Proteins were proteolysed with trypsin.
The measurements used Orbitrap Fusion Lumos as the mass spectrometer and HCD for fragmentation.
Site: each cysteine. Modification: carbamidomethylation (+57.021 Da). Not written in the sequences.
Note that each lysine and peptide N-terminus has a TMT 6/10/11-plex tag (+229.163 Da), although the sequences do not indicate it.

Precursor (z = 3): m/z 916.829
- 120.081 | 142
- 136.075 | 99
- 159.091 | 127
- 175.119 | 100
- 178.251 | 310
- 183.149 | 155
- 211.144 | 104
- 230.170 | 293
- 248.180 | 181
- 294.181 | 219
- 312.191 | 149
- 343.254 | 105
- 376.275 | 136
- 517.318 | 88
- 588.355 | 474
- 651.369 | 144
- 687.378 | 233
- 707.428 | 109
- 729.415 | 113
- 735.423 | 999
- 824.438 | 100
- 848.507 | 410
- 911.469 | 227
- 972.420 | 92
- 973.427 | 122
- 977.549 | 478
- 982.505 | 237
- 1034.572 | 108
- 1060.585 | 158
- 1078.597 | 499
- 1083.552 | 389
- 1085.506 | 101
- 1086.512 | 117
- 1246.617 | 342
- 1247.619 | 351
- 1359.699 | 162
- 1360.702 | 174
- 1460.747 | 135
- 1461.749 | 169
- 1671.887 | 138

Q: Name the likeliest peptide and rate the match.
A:
- LSSAFIETPITLYTASHGASLSPR	very high, 99%

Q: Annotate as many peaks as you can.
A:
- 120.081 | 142 Imm-F
- 136.075 | 99 Imm-Y
- 159.091 | 127 unassigned
- 175.119 | 100 y1
- 178.251 | 310 unassigned
- 183.149 | 155 internal PI-28
- 211.144 | 104 internal PI
- 230.170 | 293 intact tag
- 248.180 | 181 unassigned
- 294.181 | 219 internal TPI-18
- 312.191 | 149 internal TPI
- 343.254 | 105 b1
- 376.275 | 136 unassigned
- 517.318 | 88 b3
- 588.355 | 474 b4
- 651.369 | 144 unassigned
- 687.378 | 233 y7
- 707.428 | 109 a5
- 729.415 | 113 unassigned
- 735.423 | 999 b5
- 824.438 | 100 y8
- 848.507 | 410 b6
- 911.469 | 227 y9
- 972.420 | 92 unassigned
- 973.427 | 122 unassigned
- 977.549 | 478 b7
- 982.505 | 237 y10
- 1034.572 | 108 unassigned
- 1060.585 | 158 b8-18
- 1078.597 | 499 b8
- 1083.552 | 389 y11
- 1085.506 | 101 unassigned
- 1086.512 | 117 unassigned
- 1246.617 | 342 y12
- 1247.619 | 351 y12 iso1
- 1359.699 | 162 y13
- 1360.702 | 174 y13 iso1
- 1460.747 | 135 y14
- 1461.749 | 169 y14 iso1
- 1671.887 | 138 unassigned

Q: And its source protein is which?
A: Filensin (BFSP1, Q06002, Bos taurus), residues 319 to 342.